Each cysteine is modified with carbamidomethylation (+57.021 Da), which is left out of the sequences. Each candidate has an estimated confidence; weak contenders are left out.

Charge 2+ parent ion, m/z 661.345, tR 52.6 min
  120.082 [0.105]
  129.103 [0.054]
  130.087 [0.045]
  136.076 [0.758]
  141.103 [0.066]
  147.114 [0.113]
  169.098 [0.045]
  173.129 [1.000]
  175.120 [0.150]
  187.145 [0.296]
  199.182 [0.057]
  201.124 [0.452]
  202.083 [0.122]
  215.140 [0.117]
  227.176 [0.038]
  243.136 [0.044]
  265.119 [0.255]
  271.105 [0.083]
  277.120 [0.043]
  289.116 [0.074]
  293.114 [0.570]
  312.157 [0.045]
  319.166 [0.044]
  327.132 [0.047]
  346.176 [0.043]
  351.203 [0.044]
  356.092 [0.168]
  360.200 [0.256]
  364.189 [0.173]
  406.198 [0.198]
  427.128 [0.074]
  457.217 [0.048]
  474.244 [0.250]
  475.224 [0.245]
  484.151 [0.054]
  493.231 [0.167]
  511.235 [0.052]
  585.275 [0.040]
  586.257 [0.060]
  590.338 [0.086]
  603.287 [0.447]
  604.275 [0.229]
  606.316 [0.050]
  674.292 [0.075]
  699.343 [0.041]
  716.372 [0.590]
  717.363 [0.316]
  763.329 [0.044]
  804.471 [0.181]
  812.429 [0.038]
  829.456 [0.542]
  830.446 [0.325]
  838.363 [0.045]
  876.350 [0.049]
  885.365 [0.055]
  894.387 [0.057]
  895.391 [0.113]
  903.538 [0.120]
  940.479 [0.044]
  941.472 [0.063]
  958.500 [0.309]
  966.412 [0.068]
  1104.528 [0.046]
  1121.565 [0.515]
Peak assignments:
* 175.120 = y1
* 360.200 = y3
* 474.244 = y4
* 603.287 = y5
* 716.372 = y6
* 829.456 = y7
* 958.500 = y8
* 1121.565 = y9
* 201.124 = b2
* 364.189 = b3
* 493.231 = b4
* 606.316 = b5
* 457.217 = y4-NH3
* 585.275 = y5-H2O
* 586.257 = y5-NH3
* 699.343 = y6-NH3
* 812.429 = y7-NH3
* 941.472 = y8-NH3
* 1104.528 = y9-NH3
* 346.176 = b3-H2O
* 475.224 = b4-H2O
* 173.129 = a2
* 199.182 = int LL-CO
* 215.140 = int EL-CO
* 227.176 = int LL
* 243.136 = int EL
* 265.119 = int YE-CO
* 293.114 = int YE
* 406.198 = int IYE
* 136.076 = immonium Y
Matches:
#1 SIYELLENGQR, probability 0.99
Calculated monoisotopic mass: 1320.6674 Da; Share of listed intensity explained: 69%; Bond coverage: 8 of 10; Protein: Stimulator of interferon genes protein (STING1, Q86WV6); Observed mass: 1320.675 Da; Cleavage: one end was not made by the enzyme

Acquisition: This one is from Homo sapiens. The proteins were cleaved with trypsin. Spectra were acquired by HCD fragmentation; the instrument was Q Exactive.